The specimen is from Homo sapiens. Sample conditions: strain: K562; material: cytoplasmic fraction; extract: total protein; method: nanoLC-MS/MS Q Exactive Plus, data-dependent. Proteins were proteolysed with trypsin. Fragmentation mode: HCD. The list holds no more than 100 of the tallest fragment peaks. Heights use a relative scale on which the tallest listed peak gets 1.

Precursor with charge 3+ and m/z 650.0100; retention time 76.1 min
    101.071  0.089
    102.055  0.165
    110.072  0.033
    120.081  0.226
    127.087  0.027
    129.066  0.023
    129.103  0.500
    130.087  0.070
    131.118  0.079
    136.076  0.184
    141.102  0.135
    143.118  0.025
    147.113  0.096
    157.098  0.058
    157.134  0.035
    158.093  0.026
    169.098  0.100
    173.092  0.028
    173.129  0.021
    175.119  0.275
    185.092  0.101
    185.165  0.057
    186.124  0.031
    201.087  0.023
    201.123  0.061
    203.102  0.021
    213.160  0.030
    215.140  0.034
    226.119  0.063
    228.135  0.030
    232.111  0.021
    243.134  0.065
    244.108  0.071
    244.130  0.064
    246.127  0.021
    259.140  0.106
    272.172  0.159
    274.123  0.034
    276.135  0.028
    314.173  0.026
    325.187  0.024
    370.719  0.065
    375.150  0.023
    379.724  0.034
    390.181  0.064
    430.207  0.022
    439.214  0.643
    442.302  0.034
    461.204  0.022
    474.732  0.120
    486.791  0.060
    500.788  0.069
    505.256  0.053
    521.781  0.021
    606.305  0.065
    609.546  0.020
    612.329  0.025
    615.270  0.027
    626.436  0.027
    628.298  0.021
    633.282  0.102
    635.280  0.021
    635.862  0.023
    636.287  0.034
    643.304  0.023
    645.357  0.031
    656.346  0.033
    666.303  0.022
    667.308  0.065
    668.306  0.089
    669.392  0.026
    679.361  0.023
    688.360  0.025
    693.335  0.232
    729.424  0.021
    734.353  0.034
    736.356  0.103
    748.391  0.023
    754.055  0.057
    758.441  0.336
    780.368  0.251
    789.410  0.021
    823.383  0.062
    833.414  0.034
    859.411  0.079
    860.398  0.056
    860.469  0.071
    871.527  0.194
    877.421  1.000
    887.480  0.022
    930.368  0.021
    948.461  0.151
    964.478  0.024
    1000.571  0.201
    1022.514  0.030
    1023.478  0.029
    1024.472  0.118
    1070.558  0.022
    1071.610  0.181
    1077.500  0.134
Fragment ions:
  175.119 y1 +R
  505.256 y4 +C[Carbamidomethyl]VA
  606.305 y5 +T
  693.335 y6 +S
  780.368 y7 +S
  877.421 y8 +P
  439.214 y8(2+)
  948.461 y9 +A
  474.732 y9(2+)
  1077.500 y10 +E
  442.302 b4
  758.441 b8
  379.724 b8(2+)
  871.527 b9 +I
  1000.571 b10 +E
  500.788 b10(2+)
  1071.610 b11 +A
  158.093 y1-17
  859.411 y8-18
  860.398 y8-17
  430.207 y8-18(2+)
  669.392 b7-18
  370.719 b8-18(2+)
  141.102 internal-AP-28
  157.098 internal-PS-28
  169.098 internal-AP
  173.092 internal-TA
  173.129 internal-SL-28
  185.092 internal-PS
  201.087 internal-EA
  201.123 internal-SL
  215.140 internal-IE-28
  243.134 internal-IE
  314.173 internal-AIE
  102.055 Imm-E
What it could be:
1. KSLLGSTAIEAPSSTC[Carbamidomethyl]VAR [99%]
Modified residues: carbamidomethylation on C16 | Elemental formula: C81H142N24O29S | Calculated mass: 1947.0095 Da | Bond coverage: 10 of 18 | Protein match: Holliday junction recognition protein (HJURP, Q8NCD3) | Residues: 648-666 | Protein's organism: Homo sapiens | Observed mass: 1947.008 Da | Order not fixed by the main ion series: K1-L4, G5-A8, C16-A18